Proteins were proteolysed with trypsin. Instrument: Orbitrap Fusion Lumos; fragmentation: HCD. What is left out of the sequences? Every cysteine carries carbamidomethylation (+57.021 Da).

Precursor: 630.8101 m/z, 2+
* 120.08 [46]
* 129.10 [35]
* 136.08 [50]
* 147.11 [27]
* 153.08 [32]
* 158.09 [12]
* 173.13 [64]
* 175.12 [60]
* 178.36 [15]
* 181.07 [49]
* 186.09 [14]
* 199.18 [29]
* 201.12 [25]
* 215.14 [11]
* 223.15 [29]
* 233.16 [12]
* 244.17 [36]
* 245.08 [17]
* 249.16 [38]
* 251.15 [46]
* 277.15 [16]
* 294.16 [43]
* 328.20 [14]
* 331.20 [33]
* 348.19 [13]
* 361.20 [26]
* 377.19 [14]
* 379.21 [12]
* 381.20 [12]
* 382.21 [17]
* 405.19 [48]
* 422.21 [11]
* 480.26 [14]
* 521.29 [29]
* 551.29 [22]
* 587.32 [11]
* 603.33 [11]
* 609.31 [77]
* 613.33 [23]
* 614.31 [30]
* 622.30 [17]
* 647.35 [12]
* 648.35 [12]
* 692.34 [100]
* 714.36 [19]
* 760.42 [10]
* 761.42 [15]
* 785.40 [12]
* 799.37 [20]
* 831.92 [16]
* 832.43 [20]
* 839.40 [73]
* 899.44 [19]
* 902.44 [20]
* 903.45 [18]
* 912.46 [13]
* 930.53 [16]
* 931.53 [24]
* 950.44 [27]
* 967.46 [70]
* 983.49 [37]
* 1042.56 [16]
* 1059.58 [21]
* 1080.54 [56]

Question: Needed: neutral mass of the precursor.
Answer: A neutral mass of 1259.606 Da follows from (m/z − 1.00728) × 2.

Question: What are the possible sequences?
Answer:
#1 (carb)-HLQFPSFADR, fairly high

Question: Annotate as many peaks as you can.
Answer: 120.08 imm(F); 153.08 a1; 158.09 y1-NH3; 175.12 y1; 181.07 b1; 294.16 b2; 377.19 b6++; 405.19 b3-NH3; 422.21 b3; 692.34 y6; 839.40 y7; 950.44 y8-NH3; 967.46 y8; 1080.54 y9

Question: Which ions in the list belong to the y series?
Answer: y1, y6, y7, y8 and y9.

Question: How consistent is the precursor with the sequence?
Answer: By calculation the m/z is 630.8096, which means an error of +0.7 ppm.

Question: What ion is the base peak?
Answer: That's y6 at m/z 692.34, in other words the last 6 residues (PSFADR), charge 1+.

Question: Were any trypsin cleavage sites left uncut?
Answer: No, none.